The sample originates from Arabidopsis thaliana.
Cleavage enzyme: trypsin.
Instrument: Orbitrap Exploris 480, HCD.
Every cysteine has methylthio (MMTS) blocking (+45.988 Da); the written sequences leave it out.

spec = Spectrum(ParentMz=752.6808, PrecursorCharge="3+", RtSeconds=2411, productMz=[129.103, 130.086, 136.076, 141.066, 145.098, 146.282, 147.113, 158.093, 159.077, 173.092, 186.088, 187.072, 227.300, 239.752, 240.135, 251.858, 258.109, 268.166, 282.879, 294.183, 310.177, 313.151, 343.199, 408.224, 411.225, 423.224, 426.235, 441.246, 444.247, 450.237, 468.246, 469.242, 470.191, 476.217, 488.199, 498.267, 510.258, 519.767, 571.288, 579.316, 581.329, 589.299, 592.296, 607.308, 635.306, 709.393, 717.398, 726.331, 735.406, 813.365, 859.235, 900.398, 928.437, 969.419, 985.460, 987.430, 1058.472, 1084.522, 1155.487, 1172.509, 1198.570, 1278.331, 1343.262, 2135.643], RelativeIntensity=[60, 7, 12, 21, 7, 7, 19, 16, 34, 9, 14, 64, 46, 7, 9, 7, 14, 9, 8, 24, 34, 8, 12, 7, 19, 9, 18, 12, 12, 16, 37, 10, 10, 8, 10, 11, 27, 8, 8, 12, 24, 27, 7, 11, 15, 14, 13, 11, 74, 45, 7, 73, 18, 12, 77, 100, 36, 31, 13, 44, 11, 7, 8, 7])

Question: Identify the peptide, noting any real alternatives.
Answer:
1. GEATEKPSGAGVNASSSSESEFK	99%

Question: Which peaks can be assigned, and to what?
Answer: 987.430 is y9; 985.460 is b11; 900.398 is y8; 187.072 is b2; 129.103 is y1-H2O; 813.365 is y7; 1172.509 is y11; 1058.472 is y10; 159.077 is a2; 1084.522 is b12; 510.258 is y4; 294.183 is y2; 147.113 is y1; 928.437 is b10; 158.093 is internal NA-CO; 635.306 is b14^2; 258.109 is b3; 186.088 is internal NA; 1155.487 is y11-NH3; 969.419 is y9-H2O; 1198.570 is b13; 726.331 is y6; 470.191 is b5-H2O; 469.242 is internal PSGAGV; 488.199 is b5; 423.224 is y3; 173.092 is internal AT; 313.151 is internal PSGA; 145.098 is internal AT-CO; 130.086 is y1-NH3

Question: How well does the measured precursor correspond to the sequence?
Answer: The calculated m/z is 752.6803, so the error is +0.7 ppm.

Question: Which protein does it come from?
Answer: Phosphatidylinositol 3,4,5-trisphosphate 3-phosphatase and protein-tyrosine-phosphatase PTEN2A (PTEN2A, Q9LT75), residues 569 to 591; number of other genes with the same peptide: 1.

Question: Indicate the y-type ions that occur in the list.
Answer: y1, y2, y3, y4, y6, y7, y8, y9, y10 and y11.

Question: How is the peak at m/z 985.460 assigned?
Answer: The ion observed at m/z 985.460 is b11. It represents the first 11 residues (GEATEKPSGAG), charge 1+.